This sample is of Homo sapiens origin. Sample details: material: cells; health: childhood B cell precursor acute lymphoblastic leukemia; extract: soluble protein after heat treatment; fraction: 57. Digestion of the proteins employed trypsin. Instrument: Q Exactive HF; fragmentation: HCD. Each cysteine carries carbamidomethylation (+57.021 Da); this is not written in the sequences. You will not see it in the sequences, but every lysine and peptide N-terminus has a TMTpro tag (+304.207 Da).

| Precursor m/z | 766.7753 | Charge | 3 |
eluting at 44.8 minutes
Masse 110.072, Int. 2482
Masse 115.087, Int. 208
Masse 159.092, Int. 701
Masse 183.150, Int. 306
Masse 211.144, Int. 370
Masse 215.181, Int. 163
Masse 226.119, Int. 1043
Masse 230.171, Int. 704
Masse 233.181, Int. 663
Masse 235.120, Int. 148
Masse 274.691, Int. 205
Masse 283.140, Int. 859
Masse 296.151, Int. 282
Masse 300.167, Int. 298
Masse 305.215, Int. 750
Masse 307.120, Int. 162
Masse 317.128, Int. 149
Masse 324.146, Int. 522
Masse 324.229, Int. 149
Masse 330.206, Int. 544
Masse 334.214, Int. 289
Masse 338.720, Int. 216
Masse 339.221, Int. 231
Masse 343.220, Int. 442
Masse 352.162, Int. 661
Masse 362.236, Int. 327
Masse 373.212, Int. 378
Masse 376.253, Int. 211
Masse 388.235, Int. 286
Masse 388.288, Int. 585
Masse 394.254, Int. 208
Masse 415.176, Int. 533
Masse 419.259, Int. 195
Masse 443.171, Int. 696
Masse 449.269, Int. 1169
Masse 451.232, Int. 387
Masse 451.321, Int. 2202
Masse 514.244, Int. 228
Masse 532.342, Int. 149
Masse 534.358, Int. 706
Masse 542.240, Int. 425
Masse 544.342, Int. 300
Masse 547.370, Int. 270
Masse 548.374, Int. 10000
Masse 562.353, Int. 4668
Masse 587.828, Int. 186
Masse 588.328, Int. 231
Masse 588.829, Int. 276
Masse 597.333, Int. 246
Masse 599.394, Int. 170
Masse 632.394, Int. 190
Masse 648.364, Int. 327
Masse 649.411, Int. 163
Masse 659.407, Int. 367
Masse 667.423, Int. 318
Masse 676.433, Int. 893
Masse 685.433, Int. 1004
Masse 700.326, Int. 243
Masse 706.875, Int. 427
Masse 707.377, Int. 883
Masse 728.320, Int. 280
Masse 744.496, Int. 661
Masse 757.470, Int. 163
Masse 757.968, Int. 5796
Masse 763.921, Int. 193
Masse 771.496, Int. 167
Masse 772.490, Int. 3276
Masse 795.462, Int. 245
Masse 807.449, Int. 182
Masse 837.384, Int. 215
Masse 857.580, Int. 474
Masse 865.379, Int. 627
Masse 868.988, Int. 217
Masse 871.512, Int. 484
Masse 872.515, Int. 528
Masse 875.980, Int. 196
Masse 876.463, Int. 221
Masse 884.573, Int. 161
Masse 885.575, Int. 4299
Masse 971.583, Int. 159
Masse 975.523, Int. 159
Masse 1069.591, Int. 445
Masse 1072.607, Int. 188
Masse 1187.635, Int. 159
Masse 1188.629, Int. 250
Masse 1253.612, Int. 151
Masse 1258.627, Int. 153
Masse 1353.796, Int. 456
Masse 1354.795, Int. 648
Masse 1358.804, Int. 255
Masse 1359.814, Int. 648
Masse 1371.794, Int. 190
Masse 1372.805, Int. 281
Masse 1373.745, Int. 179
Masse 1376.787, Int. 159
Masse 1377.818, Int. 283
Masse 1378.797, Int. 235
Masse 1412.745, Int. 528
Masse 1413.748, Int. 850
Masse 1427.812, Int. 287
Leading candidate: GSLPILPQGCVWHPK isolated at M+1
Reliability: high
Modified residues: only the fixed ones
Molecular formula: C94[13C]14H171N23[15N]4O25S
Intensity explained: 65%
Protein match: WD repeat and coiled-coil-containing protein (WDCP, Q9H6R7)
Species: Homo sapiens
Observed mass: 2297.304 Da (M+1 peak)
Annotated peaks:
| m/z | ion |
|---|---|
| 110.07 | immonium H |
| 159.09 | immonium W |
| 183.15 | internal LP-CO |
| 211.14 | internal LP |
| 226.12 | internal PQ |
| 235.12 | internal HP |
| 274.69 | y2 2+ |
| 283.14 | internal PQG |
| 296.15 | internal WH-CO |
| 305.22 | intact tag |
| 317.13 | internal GCV |
| 324.15 | internal WH |
| 324.23 | internal LPI |
| 343.22 | y3 2+ |
| 362.24 | b1 |
| 443.17 | internal PQGC |
| 449.27 | b2 |
| 451.32 | y1 |
| 534.36 | a3 |
| 542.24 | internal PQGCV |
| 544.34 | b3-H2O |
| 548.37 | y2 |
| 562.35 | b3 |
| 659.41 | b4 |
| 667.42 | y3-H2O |
| 685.43 | y3 |
| 706.88 | y9 2+ |
| 707.38 | y9 2+ isotope |
| 728.32 | internal PQGCVW |
| 744.50 | a5 |
| 772.49 | b5 |
| 857.58 | a6 |
| 871.51 | y4 |
| 872.52 | y4 isotope |
| 885.58 | b6 |
| 1187.64 | y7 |
| 1188.63 | y7 isotope |
| 1412.75 | y9 |
| 1413.75 | y9 isotope |